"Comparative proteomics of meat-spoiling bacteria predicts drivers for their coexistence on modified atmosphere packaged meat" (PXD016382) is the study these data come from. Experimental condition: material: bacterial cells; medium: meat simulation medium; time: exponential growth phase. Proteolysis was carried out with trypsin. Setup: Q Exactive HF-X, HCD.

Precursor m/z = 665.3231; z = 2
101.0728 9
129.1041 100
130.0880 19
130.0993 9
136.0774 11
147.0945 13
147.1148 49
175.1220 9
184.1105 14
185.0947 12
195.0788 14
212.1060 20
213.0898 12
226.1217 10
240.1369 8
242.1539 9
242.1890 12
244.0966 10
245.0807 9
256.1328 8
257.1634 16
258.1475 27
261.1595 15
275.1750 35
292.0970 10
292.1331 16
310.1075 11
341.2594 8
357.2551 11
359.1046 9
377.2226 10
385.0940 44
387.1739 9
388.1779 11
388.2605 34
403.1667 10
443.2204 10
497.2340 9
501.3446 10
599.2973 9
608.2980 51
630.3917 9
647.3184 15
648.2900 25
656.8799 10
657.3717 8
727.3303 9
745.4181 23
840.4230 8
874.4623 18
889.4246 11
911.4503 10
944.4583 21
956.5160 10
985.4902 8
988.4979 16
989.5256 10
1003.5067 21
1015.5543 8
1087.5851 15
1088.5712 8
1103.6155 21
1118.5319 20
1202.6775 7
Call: NPDEEDEIIQK 0.99
Theoretical neutral mass: 1328.6096 Da
Mass error: +16.6 ppm
Intensity explained: 50%
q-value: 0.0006
Precursor neutral mass: 1328.632 Da
Specificity: one end was not made by the enzyme
What each peak is: y1 147.1148, y2 275.1750, y3 388.2605, y4 501.3446, y5 630.3917, y6 745.4181, y7 874.4623, y8 1003.5067, y9 1118.5319, y10^2 608.2980, b2 212.1060, y1-18 129.1041, y1-17 130.0880, y2-18 257.1634, y2-17 258.1475, y8-18 985.4902, y10-18^2 599.2973, b2-17 195.0788, b3-17 310.1075, a2 184.1105, imm. Q 101.0728